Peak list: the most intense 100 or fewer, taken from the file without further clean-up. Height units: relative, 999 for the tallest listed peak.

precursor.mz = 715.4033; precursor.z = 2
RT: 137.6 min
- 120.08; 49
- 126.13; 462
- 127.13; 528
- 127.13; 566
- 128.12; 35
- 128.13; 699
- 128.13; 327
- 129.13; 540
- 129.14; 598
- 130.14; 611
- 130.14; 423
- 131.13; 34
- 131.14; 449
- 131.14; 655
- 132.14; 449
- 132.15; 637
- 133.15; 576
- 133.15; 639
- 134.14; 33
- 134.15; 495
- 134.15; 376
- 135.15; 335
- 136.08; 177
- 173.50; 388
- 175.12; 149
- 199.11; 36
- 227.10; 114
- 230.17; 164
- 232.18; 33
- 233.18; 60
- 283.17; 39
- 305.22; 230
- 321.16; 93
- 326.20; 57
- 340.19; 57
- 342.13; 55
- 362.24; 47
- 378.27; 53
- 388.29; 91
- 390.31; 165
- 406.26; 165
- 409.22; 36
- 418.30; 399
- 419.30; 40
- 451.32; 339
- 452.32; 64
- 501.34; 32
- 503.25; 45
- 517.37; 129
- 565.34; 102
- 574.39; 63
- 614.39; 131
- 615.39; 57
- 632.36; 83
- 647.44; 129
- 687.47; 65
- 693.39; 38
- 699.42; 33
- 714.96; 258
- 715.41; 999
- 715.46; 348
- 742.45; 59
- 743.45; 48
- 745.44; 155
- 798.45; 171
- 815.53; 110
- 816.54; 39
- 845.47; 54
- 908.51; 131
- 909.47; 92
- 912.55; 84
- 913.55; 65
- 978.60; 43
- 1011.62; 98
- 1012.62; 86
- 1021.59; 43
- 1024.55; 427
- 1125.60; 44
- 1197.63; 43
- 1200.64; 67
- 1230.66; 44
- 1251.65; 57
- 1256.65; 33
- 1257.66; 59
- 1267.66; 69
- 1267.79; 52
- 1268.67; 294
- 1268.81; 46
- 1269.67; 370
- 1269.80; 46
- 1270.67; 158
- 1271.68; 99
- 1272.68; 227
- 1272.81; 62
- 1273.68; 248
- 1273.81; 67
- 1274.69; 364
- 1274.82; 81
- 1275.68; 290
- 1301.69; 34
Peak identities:
ion	m/z
y1	175.12
y3	409.22
y6	798.45
y8	1024.55
b1	406.26
b3	632.36
b4	745.44
b5	908.51
b6	1021.59
y2-17	321.16
a1	378.27
precursor^2	715.41
int PEI	340.19
int PEIY	503.25
imm(Y)	136.08
cleaved tag	305.22
tag reporter	126.13
tag reporter	127.13
tag reporter	127.13
tag reporter	128.12
tag reporter	128.13
tag reporter	128.13
tag reporter	129.13
tag reporter	129.14
tag reporter	130.14
tag reporter	130.14
tag reporter	131.13
tag reporter	131.14
tag reporter	131.14
tag reporter	132.14
tag reporter	132.15
tag reporter	133.15
tag reporter	133.15
tag reporter	134.14
tag reporter	134.15
tag reporter	134.15
tag reporter	135.15
Likeliest peptide: [+304.2071]-TPEIYLAYR [near certain, 99%]
Mods: a TMTpro tag on the N-terminus | Calculated mass: 1428.7938 Da | Error: -1.2 ppm | Bond coverage: 6 of 8 | Neutral mass: 1428.792 Da | Order not shown by the fragments: P2-E3, A7-Y8

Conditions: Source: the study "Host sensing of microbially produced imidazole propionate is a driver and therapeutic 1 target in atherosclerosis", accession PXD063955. Sample species: Mus musculus. Protease: trypsin. Instrument and fragmentation method: Orbitrap Fusion, HCD.